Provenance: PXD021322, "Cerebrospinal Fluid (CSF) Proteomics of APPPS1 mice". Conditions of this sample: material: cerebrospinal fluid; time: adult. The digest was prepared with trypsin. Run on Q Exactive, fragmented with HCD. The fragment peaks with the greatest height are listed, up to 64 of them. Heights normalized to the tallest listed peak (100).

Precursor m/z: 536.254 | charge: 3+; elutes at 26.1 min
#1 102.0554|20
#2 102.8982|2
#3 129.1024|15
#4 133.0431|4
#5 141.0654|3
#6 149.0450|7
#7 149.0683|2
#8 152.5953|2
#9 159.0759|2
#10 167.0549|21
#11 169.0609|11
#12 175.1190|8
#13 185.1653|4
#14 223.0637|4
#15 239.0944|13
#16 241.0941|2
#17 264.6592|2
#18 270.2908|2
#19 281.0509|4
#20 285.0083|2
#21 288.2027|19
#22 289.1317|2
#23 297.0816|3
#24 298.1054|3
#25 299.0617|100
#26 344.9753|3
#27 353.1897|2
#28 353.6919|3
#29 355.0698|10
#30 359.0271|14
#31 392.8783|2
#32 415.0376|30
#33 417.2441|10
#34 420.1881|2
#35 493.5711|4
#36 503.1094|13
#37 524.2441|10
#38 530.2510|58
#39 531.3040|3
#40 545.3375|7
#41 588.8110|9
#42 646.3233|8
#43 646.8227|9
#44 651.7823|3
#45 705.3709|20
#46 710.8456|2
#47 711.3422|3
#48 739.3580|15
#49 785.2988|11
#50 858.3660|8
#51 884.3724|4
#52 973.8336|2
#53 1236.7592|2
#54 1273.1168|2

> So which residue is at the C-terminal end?
Arginine, R.

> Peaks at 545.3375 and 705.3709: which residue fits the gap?
With a residue mass of 160.0306, cysteine (C) with carbamidomethylation matches the gap of 160.0334.

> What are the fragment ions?
- y1 +R, 175.1190
- y2 +I, 288.2027
- y3 +E, 417.2441
- y4 +K, 545.3375
- y5 +C[+57.0215], 705.3709
- y5^2+, 353.1897
- y8^2+ +RTV, 531.3040
- y9^2+ +D, 588.8110
- y10^2+ +D, 646.3233
- y11^2+ +E, 710.8456
- y12^2+ +G, 739.3580
- y4-NH3^2+, 264.6592
- b2-H2O, 169.0609
- b3-H2O, 298.1054
- b7-H2O, 785.2988
- b8-H2O, 884.3724
- a1, 102.0554
- a2, 159.0759
- parent-H2O^3+, 530.2510
- int(C[+57.0215]K), 289.1317
- immonium C(cam), 133.0431
- y10^2+ 13C, 646.8227
- y11^2+ 13C, 711.3422

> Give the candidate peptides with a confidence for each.
EGEDDRTVC[+57.0215]KEIR, 0.99

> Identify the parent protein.
Clusterin (Clu, Q06890), residues 276 to 288.

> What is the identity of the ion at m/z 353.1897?
m/z: 353.1897 | Ion: y5^2+ | Description: the last 5 residues (CKEIR), charge 2+

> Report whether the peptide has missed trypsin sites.
2, after R6 and K10.